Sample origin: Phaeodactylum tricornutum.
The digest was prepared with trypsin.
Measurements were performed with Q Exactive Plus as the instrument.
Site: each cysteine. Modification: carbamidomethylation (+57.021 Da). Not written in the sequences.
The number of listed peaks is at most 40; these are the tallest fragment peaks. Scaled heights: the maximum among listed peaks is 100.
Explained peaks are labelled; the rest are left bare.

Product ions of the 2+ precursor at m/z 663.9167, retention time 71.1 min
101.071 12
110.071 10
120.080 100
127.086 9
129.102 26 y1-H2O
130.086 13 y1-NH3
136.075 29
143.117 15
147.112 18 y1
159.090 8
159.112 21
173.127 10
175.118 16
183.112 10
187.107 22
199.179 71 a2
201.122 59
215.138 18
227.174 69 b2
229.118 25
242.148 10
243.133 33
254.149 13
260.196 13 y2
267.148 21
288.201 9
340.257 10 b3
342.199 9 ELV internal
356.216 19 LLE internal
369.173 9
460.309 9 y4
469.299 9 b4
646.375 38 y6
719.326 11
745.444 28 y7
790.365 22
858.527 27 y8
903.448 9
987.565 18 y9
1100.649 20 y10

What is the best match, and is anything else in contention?
LLLELVGETVIK 99%

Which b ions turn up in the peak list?
b2, b3 and b4.